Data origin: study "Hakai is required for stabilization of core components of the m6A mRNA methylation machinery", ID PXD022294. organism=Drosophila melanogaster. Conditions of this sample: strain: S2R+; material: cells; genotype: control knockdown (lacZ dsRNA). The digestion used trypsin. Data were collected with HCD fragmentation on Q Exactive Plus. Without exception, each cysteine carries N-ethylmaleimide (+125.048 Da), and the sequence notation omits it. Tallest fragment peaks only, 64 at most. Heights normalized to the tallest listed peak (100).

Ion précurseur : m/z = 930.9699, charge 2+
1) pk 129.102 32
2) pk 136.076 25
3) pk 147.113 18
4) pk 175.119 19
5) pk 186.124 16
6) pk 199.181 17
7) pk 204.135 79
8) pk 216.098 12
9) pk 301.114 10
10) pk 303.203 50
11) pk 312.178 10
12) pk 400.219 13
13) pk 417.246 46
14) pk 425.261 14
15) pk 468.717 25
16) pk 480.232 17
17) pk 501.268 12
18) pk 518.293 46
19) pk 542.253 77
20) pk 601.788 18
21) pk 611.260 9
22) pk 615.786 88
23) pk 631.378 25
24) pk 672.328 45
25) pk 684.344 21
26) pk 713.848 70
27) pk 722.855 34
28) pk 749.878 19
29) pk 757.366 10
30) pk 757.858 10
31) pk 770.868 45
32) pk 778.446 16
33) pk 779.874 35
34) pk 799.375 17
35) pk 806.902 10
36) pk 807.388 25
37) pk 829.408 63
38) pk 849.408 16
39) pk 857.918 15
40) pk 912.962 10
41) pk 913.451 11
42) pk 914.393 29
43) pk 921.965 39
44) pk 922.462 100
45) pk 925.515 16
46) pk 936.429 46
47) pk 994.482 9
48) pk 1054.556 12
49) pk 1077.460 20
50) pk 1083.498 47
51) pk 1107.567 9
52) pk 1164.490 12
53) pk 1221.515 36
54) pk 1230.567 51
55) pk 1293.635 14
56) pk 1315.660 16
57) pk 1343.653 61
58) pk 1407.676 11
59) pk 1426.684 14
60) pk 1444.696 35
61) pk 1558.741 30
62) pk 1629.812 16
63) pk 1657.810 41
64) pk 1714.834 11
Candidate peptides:
1) RGHENNVEFFLTNVGK | 99%
Mods: none | Formula: C82H125N25O25 | Theoretical neutral mass: 1859.9278 Da | Precursor mass error: -1.4 ppm | Backbone bonds with an ion: 10 of 15 | Precursor neutral mass: 1859.925 Da | Residues whose order the peaks leave open: R1-E4, N5-V7
Marked peaks:
- 129.102: y1-H2O
- 147.113: y1
- 186.124: y2-H2O
- 204.135: y2
- 216.098: int(TN)
- 303.203: y3
- 400.219: y4-NH3
- 417.246: y4
- 468.717: b8++
- 480.232: b4
- 501.268: y5-NH3
- 518.293: y5
- 542.253: b9++
- 615.786: b10++
- 631.378: y6
- 672.328: b11++
- 713.848: b12-H2O++
- 722.855: b12++
- 770.868: b13-H2O++
- 778.446: y7
- 779.874: b13++
- 807.388: b7
- 829.408: b14++
- 849.408: b15-NH3++
- 857.918: b15++
- 921.965: precursor-H2O++
- 922.462: precursor-NH3++
- 925.515: y8
- 936.429: b8
- 1054.556: y9
- 1083.498: b9
- 1230.567: b10
- 1315.660: a11
- 1343.653: b11
- 1426.684: b12-H2O
- 1444.696: b12
- 1558.741: b13
- 1629.812: y14-H2O
- 1657.810: b14
- 1714.834: b15
Likely co-fragmented peptide: LLGDIHDETLGENYGSYDDSGDIHR (3+, m/z 931.09): y1 175.119, y2 312.178, y3 425.261, y6 684.344, y7 799.375, y8 914.393, b9 994.482, y9 1077.460, b10 1107.567, y10 1164.490, y11 1221.515, b12 1293.635, b13 1407.676